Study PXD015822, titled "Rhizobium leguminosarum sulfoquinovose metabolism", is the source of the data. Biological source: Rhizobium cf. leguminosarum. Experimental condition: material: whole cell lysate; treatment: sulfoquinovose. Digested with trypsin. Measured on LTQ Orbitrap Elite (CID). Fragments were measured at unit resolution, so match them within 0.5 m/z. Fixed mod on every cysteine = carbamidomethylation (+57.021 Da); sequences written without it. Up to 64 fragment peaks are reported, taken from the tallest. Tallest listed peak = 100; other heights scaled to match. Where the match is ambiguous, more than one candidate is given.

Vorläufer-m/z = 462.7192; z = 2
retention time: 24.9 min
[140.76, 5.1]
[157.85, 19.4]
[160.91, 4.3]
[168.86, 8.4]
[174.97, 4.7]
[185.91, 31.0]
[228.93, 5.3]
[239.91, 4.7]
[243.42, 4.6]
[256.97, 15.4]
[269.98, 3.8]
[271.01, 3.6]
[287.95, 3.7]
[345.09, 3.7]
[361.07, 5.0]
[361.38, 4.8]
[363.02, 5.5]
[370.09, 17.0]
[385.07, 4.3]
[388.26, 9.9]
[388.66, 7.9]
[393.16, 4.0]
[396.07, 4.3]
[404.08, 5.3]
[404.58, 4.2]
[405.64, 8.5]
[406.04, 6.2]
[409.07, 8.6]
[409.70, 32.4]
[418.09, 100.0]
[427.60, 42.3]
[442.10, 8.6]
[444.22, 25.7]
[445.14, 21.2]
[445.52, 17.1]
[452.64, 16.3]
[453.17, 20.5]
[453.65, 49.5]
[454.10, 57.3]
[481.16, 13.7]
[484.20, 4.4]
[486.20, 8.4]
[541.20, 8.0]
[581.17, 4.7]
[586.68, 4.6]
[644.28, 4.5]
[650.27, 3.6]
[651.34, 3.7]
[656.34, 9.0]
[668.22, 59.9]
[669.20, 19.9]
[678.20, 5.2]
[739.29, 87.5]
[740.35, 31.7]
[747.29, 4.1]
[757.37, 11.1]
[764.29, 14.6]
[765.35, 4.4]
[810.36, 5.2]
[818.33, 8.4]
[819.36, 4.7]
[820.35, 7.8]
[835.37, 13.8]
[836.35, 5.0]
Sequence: NAASHPWAA (99%)
Mods: none | Formula: C41H57N13O12 | Monoisotopic mass: 923.4250 Da | Mass error: -1.2 ppm | Backbone bonds with an ion: 7 of 8 | Residues whose order the peaks leave open: P6-W7
Fragment matches: y2 (160.91), y4 (444.22), y5 (581.17), y6 (668.22), y7 (739.29), y7^2 (370.09), y8 (810.36), y8^2 (405.64), b2 (185.91), b3 (256.97), b5 (481.16), b7 (764.29), b8 (835.37), b8^2 (418.09), y6-H2O (650.27), b2-NH3 (168.86), b7-NH3 (747.29), b8-NH3 (818.33), parent-H2O^2 (454.10), y6+i (669.20), y7+i (740.35), b7+i (765.35), b8-NH3+i (819.36), b8+i (836.35)